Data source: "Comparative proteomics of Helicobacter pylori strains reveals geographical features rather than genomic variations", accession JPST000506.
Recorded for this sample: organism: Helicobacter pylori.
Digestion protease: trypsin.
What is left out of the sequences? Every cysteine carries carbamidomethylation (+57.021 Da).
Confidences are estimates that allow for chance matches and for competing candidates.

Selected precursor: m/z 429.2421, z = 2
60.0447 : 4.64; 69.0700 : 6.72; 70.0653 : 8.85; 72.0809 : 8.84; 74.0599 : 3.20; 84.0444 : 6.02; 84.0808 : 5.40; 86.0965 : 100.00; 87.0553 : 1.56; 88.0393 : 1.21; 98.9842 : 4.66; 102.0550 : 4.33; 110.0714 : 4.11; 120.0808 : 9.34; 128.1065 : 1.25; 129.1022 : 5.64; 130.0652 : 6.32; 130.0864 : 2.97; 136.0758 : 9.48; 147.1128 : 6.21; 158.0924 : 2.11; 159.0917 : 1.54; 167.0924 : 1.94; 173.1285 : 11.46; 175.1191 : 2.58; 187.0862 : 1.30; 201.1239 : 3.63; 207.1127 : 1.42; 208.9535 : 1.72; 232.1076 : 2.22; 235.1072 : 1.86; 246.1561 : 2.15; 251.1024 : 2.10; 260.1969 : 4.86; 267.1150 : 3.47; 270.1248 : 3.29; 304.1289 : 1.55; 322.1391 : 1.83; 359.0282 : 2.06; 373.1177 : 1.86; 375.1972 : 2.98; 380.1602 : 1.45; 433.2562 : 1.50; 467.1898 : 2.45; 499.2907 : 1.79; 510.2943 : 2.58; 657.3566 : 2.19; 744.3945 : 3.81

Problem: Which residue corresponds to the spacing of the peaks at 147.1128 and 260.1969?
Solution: Observed difference: 113.0841. Matching residue: leucine or isoleucine (L/I). Residue mass: 113.0841.

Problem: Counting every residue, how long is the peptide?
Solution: The peptide is 7 residues long.

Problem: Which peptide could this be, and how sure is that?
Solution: ISFSYLK
Confidence: high

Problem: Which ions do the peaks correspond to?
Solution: L/I immonium = 86.0965 | a2+ = 173.1285 | Y immonium = 136.0758 | F immonium = 120.0808 | y1+ = 147.1128 | y1-H2O+ = 129.1022 | K-NH3 immonium = 84.0808 | y2+ = 260.1969 | S immonium = 60.0447 | y6+ = 744.3945 | b2+ = 201.1239 | y1-NH3+ = 130.0864 | y4+ = 510.2943 | y5+ = 657.3566 | int SY = 251.1024 | int SF = 235.1072 | int SFS = 322.1391 | int SFS-H2O = 304.1289 | int SF-CO = 207.1127

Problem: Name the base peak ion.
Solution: Peak m/z 86.0965 -> L/I immonium: the immonium ion of leucine or isoleucine.

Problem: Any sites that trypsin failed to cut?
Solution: No.

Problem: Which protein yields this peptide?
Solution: Glycosyl transferase family protein (wbyL, A0A377ISX1, Helicobacter pylori), residues 188 to 194; it is shared, with other genes numbering 38.

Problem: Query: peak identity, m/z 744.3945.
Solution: The peak at m/z 744.3945 belongs to y6+, i.e. the last 6 residues (SFSYLK), charge 1+.